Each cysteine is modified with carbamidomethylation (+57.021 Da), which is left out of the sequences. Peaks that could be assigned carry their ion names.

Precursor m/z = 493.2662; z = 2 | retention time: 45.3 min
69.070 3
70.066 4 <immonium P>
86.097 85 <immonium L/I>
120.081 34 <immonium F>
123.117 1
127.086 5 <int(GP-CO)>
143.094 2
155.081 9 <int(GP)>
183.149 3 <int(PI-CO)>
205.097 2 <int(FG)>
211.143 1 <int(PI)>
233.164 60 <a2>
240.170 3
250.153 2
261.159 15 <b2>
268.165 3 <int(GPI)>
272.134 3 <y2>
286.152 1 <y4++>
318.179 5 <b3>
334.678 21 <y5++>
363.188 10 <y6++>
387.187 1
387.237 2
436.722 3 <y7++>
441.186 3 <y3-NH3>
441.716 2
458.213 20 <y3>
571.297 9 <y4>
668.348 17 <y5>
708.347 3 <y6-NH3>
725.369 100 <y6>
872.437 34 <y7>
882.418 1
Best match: IFGPIWN[-17.0265]R (70%); else another sequence or form (30%)

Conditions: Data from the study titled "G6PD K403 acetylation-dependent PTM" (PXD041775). Sample source (organism): Homo sapiens. For digestion, trypsin was used. MS2 spectra: HCD, acquired on Q Exactive.